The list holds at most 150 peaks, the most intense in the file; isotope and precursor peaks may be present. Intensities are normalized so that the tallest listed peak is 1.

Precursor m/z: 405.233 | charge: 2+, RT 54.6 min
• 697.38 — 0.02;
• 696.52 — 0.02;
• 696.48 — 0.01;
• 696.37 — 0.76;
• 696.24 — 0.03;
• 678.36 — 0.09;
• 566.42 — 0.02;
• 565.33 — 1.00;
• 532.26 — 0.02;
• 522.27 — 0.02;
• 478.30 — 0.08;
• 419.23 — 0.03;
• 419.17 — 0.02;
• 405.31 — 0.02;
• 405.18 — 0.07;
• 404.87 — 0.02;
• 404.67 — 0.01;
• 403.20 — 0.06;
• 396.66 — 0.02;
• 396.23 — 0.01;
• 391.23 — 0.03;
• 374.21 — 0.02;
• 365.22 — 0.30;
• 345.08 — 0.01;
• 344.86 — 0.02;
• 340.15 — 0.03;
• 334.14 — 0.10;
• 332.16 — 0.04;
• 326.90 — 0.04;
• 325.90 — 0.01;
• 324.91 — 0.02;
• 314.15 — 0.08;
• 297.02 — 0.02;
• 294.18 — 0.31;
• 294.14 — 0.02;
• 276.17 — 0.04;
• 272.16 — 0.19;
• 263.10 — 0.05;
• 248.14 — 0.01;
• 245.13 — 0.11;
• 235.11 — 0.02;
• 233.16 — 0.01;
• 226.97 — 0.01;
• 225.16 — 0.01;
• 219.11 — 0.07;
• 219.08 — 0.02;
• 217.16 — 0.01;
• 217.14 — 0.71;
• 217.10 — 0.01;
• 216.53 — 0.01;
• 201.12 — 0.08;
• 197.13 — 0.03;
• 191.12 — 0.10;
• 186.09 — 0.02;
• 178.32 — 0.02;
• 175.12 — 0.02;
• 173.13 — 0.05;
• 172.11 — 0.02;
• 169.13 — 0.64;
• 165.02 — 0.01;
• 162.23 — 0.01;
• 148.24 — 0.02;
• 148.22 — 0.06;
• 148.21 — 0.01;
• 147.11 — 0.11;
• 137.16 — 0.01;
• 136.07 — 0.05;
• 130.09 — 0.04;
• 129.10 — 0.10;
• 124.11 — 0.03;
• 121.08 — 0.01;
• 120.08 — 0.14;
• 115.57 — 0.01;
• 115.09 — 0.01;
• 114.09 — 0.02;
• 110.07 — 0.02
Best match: IMSIAFK
Conf.: secure
Not ruled out: none close
Chemical formula: C38H64N8O9S
Theoretical neutral mass: 808.4517 Da
Explained intensity: 72%
Backbone bonds with an ion: 6 of 6
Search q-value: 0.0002
Neutral mass: 808.451 Da
Order not fixed by the main ion series: none
Peaks accounted for: immonium F at 120.08, immonium F isotope at 121.08, y(1)-18 at 129.10, y(1)-17 at 130.09, y(1) at 147.11, internal-SI-28 at 173.13, internal-AF-28 at 191.12, internal-SI at 201.12, a(2) at 217.14, internal-MS at 219.08, internal-AF at 219.11, b(2) at 245.13, internal-SIA at 272.16, y(2)-18 at 276.17, y(2) at 294.18, b(3)-18 at 314.15, b(3) at 332.16, y(3) at 365.22, prec-18(2+) at 396.23, internal-MSIA at 403.20, internal-SIAF at 419.23, y(4) at 478.30, y(5) at 565.33, y(6)-18 at 678.36, y(6) at 696.37, y(6) isotope at 697.38

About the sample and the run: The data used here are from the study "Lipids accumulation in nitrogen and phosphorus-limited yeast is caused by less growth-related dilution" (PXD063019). Species listed for the study: Yarrowia lipolytica and Rhodotorula toruloides. Cleaved with trypsin. Fragmentation mode: HCD.